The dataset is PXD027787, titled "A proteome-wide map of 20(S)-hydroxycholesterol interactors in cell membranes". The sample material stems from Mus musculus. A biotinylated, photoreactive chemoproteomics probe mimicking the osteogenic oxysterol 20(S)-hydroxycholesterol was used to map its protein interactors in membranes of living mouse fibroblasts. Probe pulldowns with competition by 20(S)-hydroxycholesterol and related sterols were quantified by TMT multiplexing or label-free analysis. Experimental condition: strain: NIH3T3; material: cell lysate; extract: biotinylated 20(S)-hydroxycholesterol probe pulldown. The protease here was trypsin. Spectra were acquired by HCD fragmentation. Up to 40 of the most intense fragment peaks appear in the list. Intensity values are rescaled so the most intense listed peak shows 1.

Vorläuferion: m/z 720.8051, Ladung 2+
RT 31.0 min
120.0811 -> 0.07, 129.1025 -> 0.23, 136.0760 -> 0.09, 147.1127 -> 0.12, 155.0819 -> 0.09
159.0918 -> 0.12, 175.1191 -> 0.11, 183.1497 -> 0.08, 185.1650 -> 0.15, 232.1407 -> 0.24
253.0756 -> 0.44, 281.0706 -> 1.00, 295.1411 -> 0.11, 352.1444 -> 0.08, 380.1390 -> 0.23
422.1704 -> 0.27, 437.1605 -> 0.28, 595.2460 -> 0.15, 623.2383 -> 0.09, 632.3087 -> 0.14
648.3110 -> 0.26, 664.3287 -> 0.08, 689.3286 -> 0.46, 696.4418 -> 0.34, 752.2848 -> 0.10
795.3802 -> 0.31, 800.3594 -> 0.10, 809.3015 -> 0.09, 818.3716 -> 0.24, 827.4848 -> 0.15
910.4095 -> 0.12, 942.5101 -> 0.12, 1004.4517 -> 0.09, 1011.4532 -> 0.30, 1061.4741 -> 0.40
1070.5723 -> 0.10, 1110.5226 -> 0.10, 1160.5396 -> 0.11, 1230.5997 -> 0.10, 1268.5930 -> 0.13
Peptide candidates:
1. C(+39.99)HVGWEGPLC(+57.02)DK (prob. 0.75)
Precursor neutral mass: 1439.596 Da
Explained peaks: 129.1025 (y1-H2O) | 147.1127 (y1) | 155.0819 (internal-GP) | 159.0918 (imm(W)) | 253.0756 (a2) | 281.0706 (b2) | 352.1444 (a3) | 380.1390 (b3) | 422.1704 (y3) | 437.1605 (b4) | 595.2460 (a5) | 623.2383 (b5) | 632.3087 (y5) | 689.3286 (y6) | 752.2848 (b6) | 800.3594 (y7-H2O) | 809.3015 (b7) | 818.3716 (y7) | 1004.4517 (y8) | 1061.4741 (y9) | 1160.5396 (y10)